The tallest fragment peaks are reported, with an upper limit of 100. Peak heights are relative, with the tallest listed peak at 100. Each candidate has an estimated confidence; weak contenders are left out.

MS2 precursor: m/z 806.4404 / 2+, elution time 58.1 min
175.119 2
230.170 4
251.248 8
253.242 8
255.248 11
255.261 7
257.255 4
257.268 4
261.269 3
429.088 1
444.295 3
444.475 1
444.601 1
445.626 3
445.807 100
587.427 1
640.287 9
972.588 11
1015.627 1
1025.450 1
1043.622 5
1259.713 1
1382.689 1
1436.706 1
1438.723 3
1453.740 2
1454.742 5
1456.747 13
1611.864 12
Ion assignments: y1 +R 175.119 | y5 640.287 | y9 1025.450 | b1 +[TMT6plex]-K[TMT6plex] 587.427 | b5 972.588 | b6 +A 1043.622 | a6 1015.627 | precursor 1611.864 | whole tag 230.170
Call: [TMT6plex]-K[TMT6plex]AAQDAFC[Carbamidomethyl]SR - strong, 90%
Formula: C63[13C]8H116N18[15N]2O20S | Share of listed intensity explained: 20% | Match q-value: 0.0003

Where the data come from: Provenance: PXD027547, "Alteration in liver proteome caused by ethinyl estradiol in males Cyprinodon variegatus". Taxonomy: Cyprinodon variegatus. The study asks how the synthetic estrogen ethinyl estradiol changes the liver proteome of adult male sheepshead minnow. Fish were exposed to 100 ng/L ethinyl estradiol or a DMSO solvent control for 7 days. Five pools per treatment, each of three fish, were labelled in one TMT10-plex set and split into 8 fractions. The sample: run type: fraction series; material: liver; sex: male; TMT mix: 5 ethinyl estradiol 100 ng/L pools and 5 solvent control (DMSO) pools; time: 7 days exposure. Protease used: trypsin. Spectra were acquired on LTQ Orbitrap Elite.